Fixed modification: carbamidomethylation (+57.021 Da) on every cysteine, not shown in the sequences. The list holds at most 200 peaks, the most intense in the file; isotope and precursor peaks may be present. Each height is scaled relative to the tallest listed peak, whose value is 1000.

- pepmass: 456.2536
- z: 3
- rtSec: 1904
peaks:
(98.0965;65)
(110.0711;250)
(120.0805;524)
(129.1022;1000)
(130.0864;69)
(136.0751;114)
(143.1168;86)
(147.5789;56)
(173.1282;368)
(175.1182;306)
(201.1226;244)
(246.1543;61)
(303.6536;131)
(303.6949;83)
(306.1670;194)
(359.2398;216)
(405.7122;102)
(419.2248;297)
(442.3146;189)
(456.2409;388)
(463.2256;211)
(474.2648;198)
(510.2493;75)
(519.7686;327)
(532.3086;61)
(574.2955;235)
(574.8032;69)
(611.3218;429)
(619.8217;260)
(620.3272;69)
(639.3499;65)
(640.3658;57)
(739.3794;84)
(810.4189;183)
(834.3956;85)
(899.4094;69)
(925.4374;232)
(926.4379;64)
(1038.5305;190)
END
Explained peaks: 611.3218 = y5 | 173.1282 = int(SI-CO) | 519.7686 = y9^2 | 175.1182 = y1 | 619.8217 = y11^2 | 110.0711 = imm(H) | 201.1226 = int(SI) | 925.4374 = y8 | 359.2398 = y3 | 463.2256 = y8^2 | 474.2648 = y4 | 306.1670 = y5^2 | 1038.5305 = y9 | 810.4189 = y7 | 405.7122 = y7^2 | 739.3794 = y6 | 620.3272 = y11^2 13C | 926.4379 = y8 13C | 246.1543 = y2
Plausible peptides:
1. KSILDAQHDIAR (secure, 99%)
Calculated monoisotopic mass: 1365.7365 Da | Intensity explained: 52% | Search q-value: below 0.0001 | Residues the ladder does not order: S2-I3

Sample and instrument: The sample was obtained from Burkholderia sp. H5.7(2011). The sample: strain: SRS-46; genome: SAMN08567954; material: cells; treatment: uranyl nitrate; dose: 1000 µM uranium; time: 1 day; medium: 4 M medium with 0.04% yeast extract. Enzymatic digestion was performed using trypsin. Acquisition instrument: Q Exactive.